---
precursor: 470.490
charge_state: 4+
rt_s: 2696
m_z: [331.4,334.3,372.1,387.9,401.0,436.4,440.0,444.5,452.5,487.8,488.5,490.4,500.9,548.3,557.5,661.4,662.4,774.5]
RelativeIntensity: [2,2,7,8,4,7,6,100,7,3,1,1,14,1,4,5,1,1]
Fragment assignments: {"548.3": "b4", "661.4": "b5 +I", "774.5": "b6 +L", "387.9": "b6^2+", "452.5": "b7^2+ +E", "487.8": "b8^2+ +A", "444.5": "y8-18^2+", "662.4": "b5 isotope"}
Call: RFDEILEASDGIM(cam)VAR (very weak)

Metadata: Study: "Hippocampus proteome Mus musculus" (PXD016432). The sample is from Mus musculus. Digestion: trypsin. Spectra were recorded on Orbitrap Fusion ETD using CID fragmentation. Low-resolution MS/MS; allow 0.5 m/z on fragment masses.